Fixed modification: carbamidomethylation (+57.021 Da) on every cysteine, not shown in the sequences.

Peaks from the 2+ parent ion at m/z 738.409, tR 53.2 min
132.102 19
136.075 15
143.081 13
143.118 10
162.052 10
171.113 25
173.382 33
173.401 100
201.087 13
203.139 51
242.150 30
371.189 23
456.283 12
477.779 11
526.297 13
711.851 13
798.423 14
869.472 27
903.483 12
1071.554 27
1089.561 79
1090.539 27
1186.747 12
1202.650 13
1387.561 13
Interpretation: GLAELGSGLAYGLAAL [0.99]
Modified residues: none | Chemical formula: C67H110N16O21 | Calculated mass: 1474.8031 Da | Cleavages seen: 9 of 15 | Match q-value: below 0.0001 | Precursor neutral mass: 1474.803 Da | Order not fixed by the main ion series: G1-L2, L5-L9, Y11-G12
Peak annotations: [(132.102, "y1"), (136.075, "Imm-Y"), (143.081, "AA internal"), (143.118, "a2"), (171.113, "b2"), (201.087, "AE internal"), (203.139, "y2"), (242.150, "b3"), (371.189, "b4"), (798.423, "b9"), (869.472, "b10"), (1071.554, "b12-H2O"), (1089.561, "b12"), (1202.650, "b13")]

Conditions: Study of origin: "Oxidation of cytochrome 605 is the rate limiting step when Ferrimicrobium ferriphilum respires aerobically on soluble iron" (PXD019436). Taxonomy: Ferrimicrobium acidiphilum DSM 19497. The sample: run type: fraction series; strain: DSM 19497; material: cells; fraction: basic reverse phase fraction 03. The proteins underwent trypsin digestion. Instrument: Orbitrap Fusion, HCD.